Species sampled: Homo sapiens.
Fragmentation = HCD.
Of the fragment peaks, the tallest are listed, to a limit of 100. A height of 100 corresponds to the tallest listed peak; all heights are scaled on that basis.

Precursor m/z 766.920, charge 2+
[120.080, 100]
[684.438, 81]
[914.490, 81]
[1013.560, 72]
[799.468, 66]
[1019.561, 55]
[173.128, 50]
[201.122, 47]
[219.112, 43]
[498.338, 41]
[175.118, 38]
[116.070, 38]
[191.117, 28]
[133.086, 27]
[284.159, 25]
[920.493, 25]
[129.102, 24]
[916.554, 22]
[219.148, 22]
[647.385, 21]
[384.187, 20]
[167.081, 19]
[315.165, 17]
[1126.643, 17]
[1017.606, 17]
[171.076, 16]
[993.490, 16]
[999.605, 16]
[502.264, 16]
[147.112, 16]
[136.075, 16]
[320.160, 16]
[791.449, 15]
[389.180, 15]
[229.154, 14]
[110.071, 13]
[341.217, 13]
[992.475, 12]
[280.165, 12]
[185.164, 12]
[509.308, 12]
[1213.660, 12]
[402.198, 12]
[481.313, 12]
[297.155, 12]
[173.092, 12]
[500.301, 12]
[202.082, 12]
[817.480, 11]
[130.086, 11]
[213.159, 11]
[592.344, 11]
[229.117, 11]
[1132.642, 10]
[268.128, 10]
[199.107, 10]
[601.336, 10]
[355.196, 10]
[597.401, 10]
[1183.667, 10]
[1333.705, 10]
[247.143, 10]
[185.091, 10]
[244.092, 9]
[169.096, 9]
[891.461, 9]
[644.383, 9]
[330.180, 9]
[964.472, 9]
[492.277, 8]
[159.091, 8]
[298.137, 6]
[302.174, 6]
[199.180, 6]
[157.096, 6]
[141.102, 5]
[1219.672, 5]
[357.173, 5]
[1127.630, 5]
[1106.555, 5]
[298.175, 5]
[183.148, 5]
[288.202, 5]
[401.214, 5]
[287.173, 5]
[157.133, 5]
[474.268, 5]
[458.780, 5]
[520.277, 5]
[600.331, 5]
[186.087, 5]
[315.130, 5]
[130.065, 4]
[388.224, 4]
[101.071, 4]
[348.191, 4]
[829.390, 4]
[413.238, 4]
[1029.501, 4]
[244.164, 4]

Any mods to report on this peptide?
Yes. To report: deamidation on N8.

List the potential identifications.
FATSLVDN(deam)SVPLLR
Reliability: near certain, 99%
Lower-ranked matches: none

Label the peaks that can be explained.
m/z 120.080: immonium F
m/z 175.118: y1
m/z 191.117: a2
m/z 219.112: b2
m/z 284.159: int(SVP)
m/z 288.202: y2
m/z 320.160: b3
m/z 389.180: b4-18
m/z 481.313: y4-17
m/z 492.277: a5
m/z 498.338: y4
m/z 502.264: b5-18
m/z 520.277: b5
m/z 597.401: y5
m/z 601.336: b6-18
m/z 684.438: y6
m/z 799.468: y7
m/z 914.490: y8
m/z 1013.560: y9
m/z 1126.643: y10

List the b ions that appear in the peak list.
b2, b3 and b5.

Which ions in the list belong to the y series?
y1, y2, y4, y5, y6, y7, y8, y9 and y10.